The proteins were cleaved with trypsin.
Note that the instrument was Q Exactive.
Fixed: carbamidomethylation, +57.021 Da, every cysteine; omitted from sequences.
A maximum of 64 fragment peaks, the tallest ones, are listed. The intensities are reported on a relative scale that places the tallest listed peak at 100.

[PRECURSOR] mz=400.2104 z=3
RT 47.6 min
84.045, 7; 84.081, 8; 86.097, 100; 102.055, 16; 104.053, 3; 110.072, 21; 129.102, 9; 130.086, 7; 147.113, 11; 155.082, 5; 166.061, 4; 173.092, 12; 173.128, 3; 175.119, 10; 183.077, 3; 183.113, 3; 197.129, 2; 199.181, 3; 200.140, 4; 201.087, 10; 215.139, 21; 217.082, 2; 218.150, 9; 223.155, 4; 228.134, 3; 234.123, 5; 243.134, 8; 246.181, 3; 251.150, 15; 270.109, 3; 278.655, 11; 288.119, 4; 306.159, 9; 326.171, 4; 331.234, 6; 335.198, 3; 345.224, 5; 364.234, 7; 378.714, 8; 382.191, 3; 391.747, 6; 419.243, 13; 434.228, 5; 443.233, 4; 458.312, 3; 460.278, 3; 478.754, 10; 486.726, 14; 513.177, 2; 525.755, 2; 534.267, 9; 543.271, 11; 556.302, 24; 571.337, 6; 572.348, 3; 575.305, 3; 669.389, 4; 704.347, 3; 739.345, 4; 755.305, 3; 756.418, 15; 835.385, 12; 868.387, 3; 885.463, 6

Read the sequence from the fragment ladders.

Precursor (3+) at m/z 400.2104: neutral mass 1197.609 Da.

The y ions, taken from the C-terminus, build up from water plus a proton (19.018):
y1 175.119: +156.101 = R
y2 306.159: +131.040 = M
y3 419.243: +113.084 = L/I
y4 556.302: +137.059 = H
y5 669.389: +113.087 = L/I
y6 756.418: +87.029 = S
y7 885.463: +129.045 = E
From the last y ion up to MH+: 313.15 = a stretch that the mass alone does not identify

Partial sequence: [313.15 Da]ESLHLMR. Read L as L or I.

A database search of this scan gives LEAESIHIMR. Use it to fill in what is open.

Gap 313.15 -> LEA (313.164)
Total: 1197.618 Da calculated, 1197.609 Da from the precursor.

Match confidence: fairly high, 90%
Matched peaks: y1 (175.119); y2 (306.159); y3 (419.243); y4 (556.302); y4++ (278.655); y5 (669.389); y5++ (335.198); y6 (756.418); y6++ (378.714); y7 (885.463); y7++ (443.233); y8++ (478.754); y9++ (543.271); b2 (243.134); y7-H2O++ (434.228); y9-H2O++ (534.267); a2 (215.139); int(EA-CO) (173.092); int(EA-H2O) (183.077); int(EA) (201.087); int(ES) (217.082); int(IH-CO) (223.155); int(IH) (251.150); int(AES-H2O) (270.109); int(AES) (288.119); int(HIM) (382.191); E-H2O immonium (84.045); L/I immonium (86.097); E immonium (102.055); M immonium (104.053); H immonium (110.072)
Probable second peptide in the scan: LLHMEDELAK (3+, m/z 400.21): y1 (147.113); y2 (218.150); y3 (331.234); b3 (364.234); y4 (460.278); y5 (575.305); y6 (704.347); b6 (739.345); y7 (835.385); b7 (868.387)